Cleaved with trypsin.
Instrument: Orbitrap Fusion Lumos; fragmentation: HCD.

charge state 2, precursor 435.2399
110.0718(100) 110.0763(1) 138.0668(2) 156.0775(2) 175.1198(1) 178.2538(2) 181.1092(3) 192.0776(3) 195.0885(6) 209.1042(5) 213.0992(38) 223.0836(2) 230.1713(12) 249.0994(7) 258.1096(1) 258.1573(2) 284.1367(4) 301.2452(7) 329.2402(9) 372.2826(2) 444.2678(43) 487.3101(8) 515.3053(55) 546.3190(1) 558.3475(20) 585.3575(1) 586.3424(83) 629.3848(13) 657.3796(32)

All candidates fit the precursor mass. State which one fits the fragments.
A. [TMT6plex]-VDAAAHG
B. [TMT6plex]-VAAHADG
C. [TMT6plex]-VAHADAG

Answer: A
The number of matched b and y ions is 7 for A, 1 for B and 1 for C.

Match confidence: fairly confident, 95%
Fragment ions: [(213.0992, "y2"), (284.1367, "y3"), (329.2402, "b1"), (444.2678, "b2"), (515.3053, "b3"), (586.3424, "b4"), (657.3796, "b5"), (195.0885, "y2-H2O"), (301.2452, "a1"), (487.3101, "a3"), (558.3475, "a4"), (629.3848, "a5"), (181.1092, "internal AH-CO"), (209.1042, "internal AH"), (258.1096, "internal DAA"), (110.0718, "Imm-H"), (230.1713, "intact tag")]